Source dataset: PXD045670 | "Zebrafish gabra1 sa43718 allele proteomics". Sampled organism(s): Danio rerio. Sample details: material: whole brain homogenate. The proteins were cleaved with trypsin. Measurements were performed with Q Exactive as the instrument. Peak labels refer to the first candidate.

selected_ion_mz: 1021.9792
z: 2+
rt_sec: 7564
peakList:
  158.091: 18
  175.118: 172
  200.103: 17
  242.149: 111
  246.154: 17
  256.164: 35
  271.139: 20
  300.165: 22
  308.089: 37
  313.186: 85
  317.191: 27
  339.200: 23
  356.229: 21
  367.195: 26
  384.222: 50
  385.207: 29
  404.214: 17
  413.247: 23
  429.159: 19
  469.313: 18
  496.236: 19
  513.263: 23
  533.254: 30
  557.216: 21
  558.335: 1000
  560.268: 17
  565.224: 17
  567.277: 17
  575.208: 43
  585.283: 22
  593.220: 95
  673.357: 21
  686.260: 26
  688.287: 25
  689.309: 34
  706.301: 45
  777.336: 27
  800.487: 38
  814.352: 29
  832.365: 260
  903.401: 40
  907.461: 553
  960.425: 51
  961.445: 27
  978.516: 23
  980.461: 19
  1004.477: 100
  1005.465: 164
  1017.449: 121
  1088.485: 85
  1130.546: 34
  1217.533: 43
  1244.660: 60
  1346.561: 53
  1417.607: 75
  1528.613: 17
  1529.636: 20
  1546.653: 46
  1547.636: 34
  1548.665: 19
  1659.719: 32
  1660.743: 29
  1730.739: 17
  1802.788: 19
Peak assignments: b2 (242.149); int(AAL) (256.164); int(QAA) (271.139); b3 (313.186); a4 (356.229); b4-NH3 (367.195); b4 (384.222); int(AALE) (385.207); y3 (404.214); int(PSDE) (429.159); y4 (533.254); int(PSDEQ) (557.216); int(PSDEQE) (686.260); y7-H2O (814.352); y7 (832.365); y8 (903.401); y9 (960.425); y10 (1017.449); y11 (1088.485); y12 (1217.533); y13 (1346.561); y14 (1417.607); y15-H2O (1528.613); y15-NH3 (1529.636); y15 (1546.653); y16 (1659.719); y17 (1730.739)
Proposed sequence: LQAALEAEEAGGAPSDEQEK
Estimated confidence: near certain
Could also be: n/a
Molecular formula: C84H135N23O36; Calculated monoisotopic mass: 2041.9440 Da; Mass error: -0.1 ppm; Intensity explained: 32%; Order taken from the database: L1-Q2, P14-D16, Q18-K20